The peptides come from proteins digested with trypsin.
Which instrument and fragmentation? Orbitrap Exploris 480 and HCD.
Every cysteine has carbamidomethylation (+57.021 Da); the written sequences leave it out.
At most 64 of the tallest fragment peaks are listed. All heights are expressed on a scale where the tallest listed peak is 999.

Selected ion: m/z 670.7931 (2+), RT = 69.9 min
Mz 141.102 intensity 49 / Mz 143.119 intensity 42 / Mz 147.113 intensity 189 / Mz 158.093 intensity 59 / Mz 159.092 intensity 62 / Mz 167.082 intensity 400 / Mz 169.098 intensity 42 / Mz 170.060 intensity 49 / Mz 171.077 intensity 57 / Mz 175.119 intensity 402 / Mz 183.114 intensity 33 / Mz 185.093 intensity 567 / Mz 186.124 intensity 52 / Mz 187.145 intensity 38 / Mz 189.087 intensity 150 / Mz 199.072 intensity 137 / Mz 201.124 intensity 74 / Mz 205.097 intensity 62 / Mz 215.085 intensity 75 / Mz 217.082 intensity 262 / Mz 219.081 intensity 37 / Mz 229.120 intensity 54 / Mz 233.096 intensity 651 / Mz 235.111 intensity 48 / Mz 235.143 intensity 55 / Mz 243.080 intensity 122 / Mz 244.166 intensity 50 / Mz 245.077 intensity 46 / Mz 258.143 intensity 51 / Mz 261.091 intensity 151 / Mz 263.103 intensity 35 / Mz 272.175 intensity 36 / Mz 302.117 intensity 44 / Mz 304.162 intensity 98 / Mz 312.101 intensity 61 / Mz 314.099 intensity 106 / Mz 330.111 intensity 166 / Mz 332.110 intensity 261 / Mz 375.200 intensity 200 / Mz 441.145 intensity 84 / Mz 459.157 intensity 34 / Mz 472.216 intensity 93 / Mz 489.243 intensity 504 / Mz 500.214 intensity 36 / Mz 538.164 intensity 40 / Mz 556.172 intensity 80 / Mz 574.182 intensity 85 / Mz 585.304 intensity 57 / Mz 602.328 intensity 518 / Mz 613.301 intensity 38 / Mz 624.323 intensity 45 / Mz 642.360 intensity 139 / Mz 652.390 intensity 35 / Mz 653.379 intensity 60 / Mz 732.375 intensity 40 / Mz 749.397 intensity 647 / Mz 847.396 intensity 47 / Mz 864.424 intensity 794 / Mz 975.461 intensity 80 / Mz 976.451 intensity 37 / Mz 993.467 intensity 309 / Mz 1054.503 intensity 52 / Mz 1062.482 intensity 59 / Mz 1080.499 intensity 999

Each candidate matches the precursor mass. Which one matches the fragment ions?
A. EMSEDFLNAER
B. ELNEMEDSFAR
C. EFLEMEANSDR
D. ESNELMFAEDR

A, peptide EMSEDFLNAER.

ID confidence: 99%
Annotation:
175.119: y1
304.162: y2
375.200: y3
489.243: y4
602.328: y5
749.397: y6
864.424: y7
993.467: y8
1080.499: y9
261.091: b2
158.093: y1-NH3
472.216: y4-NH3
585.304: y5-NH3
732.375: y6-NH3
847.396: y7-NH3
975.461: y8-H2O
1062.482: y9-H2O
243.080: b2-H2O
330.111: b3-H2O
459.157: b4-H2O
574.182: b5-H2O
233.096: a2
189.087: int(SE-CO)
199.072: int(SE-H2O)
217.082: int(SE)
219.081: int(MS)
245.077: int(ED)
263.103: int(DF)
314.099: int(SED-H2O)
332.110: int(SED)